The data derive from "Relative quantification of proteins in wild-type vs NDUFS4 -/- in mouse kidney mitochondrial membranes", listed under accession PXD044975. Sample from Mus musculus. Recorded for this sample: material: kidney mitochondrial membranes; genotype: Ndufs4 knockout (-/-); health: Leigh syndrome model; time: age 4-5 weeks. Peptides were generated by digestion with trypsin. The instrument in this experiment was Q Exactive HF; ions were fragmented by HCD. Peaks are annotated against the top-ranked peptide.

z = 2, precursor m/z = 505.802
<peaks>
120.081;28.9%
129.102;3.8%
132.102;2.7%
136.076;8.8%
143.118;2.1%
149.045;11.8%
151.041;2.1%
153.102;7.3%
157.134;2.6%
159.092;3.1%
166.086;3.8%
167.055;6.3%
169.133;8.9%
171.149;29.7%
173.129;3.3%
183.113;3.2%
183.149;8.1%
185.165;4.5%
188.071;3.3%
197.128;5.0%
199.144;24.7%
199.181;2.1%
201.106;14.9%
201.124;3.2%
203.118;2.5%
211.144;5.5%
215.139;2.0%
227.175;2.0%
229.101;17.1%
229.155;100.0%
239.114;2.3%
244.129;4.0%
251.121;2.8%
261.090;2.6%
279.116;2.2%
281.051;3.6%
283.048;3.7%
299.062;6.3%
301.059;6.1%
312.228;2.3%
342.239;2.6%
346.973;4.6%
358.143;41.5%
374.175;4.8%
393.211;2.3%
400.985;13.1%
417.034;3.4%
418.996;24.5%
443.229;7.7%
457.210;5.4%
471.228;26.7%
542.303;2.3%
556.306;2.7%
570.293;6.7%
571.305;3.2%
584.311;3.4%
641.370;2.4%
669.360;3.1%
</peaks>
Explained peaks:
mz,ion
132.102,y1
171.149,a2
199.144,b2
211.144,y2-H2O
229.155,y2
312.228,b3
342.239,y3
358.143,int PME
374.175,int MEL
471.228,int LPME
584.311,y5-H2O
641.370,a6
669.360,b6
Proposed peptide: VVLPMELPI (0.98)
PTMs: none
Elemental formula: C48H83N9O12S
Calculated monoisotopic mass: 1009.5882 Da
Intensity explained: 48%
Peptide ends: one end was not made by the enzyme
Residues whose order the peaks leave open: P4-E6